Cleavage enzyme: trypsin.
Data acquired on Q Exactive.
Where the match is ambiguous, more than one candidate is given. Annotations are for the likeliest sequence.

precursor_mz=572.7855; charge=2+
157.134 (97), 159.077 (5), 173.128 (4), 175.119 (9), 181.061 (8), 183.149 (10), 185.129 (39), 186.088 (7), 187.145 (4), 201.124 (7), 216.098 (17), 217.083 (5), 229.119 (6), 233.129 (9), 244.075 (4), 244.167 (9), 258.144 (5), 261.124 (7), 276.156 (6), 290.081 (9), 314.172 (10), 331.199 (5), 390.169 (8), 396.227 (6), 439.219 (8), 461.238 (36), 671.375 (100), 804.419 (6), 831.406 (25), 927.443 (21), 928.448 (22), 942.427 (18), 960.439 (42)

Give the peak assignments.
a2 (157.13); b2 (185.13); int. GQ (186.09); y2-18 (258.14); y2 (276.16); int. EC(cam) (290.08); b3 (314.17); int. PLGQ (396.23); y4 (461.24); y6 (671.38); y7 (831.41)

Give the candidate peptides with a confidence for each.
* AIEC(cam)PLGQEK | 99%